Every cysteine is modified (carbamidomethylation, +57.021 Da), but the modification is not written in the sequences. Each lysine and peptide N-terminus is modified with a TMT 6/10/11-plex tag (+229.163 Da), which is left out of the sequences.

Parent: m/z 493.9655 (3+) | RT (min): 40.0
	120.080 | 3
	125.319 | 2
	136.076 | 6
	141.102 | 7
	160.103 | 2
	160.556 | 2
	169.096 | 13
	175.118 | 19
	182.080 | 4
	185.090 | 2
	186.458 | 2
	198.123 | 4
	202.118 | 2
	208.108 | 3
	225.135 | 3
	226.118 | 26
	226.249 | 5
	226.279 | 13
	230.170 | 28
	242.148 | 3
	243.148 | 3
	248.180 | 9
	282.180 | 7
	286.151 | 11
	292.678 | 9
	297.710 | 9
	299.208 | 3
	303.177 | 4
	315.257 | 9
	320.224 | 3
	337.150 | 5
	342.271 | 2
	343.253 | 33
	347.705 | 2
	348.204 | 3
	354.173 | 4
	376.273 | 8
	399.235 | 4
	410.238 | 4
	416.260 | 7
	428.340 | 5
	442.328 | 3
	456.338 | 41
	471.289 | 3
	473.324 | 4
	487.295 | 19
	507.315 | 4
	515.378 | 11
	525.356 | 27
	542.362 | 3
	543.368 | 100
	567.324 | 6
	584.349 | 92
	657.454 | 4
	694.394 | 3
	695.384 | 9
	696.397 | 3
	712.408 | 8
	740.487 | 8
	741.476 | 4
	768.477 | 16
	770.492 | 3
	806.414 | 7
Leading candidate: LLSPQQPALQR
Estimated probability: 99%
PTMs: only the fixed ones; Molecular formula: C63[13C]4H115N18[15N]O18; Calculated mass: 1478.8772 Da; Precursor error: -1.7 ppm; Explained intensity: 80%; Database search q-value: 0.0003; Neutral mass: 1478.875 Da; Order not shown by the fragments: P4-Q5
Peak identities: [(543.368, "b3"), (584.349, "y5"), (456.338, "b2"), (343.253, "b1"), (230.170, "cleaved tag"), (525.356, "b3-H2O"), (226.118, "int PQ"), (487.295, "y4"), (175.118, "y1"), (768.477, "b5"), (169.096, "int PA"), (286.151, "y2-NH3"), (515.378, "a3"), (695.384, "y6-NH3"), (315.257, "a1"), (292.678, "y5^2+"), (712.408, "y6"), (740.487, "a5"), (141.102, "int PA-CO"), (282.180, "int PAL"), (416.260, "y3"), (567.324, "y5-NH3"), (428.340, "a2"), (354.173, "int PQQ"), (198.123, "int PQ-CO"), (303.177, "y2"), (410.238, "int QPAL"), (399.235, "y3-NH3"), (242.148, "int LQ"), (185.090, "int SP")]

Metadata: This sample is of Homo sapiens origin. Experimental condition: strain: SaOS-2; material: osteosarcoma cells; tmt mix: MST4 overexpression and empty vector control, three replicates each. Protease for the digest: trypsin. For these measurements the instrument was Orbitrap Fusion and fragmentation was done by HCD.